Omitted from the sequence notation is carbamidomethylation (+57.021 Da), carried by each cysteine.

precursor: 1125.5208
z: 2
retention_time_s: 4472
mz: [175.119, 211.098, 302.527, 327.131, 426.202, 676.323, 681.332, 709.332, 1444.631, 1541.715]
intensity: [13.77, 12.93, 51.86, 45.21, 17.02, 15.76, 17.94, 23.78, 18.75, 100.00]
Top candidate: VPGGDPWPPADAVAEDATVDDR
Posterior probability: 60%
Lower-ranked matches: another sequence or form (40%)
Identified fragments: y1 = 175.119; int(PGGD) = 327.131; b5 = 426.202; y6 = 676.323; a7 = 681.332; b7 = 709.332; y14 = 1444.631; y15 = 1541.715

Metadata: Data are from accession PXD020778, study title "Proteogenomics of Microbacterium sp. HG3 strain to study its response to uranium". The sample was obtained from Microbacterium sp. Conditions of this sample: strain: HG3. Peptides were produced with trypsin as the protease. Run on Q Exactive HF.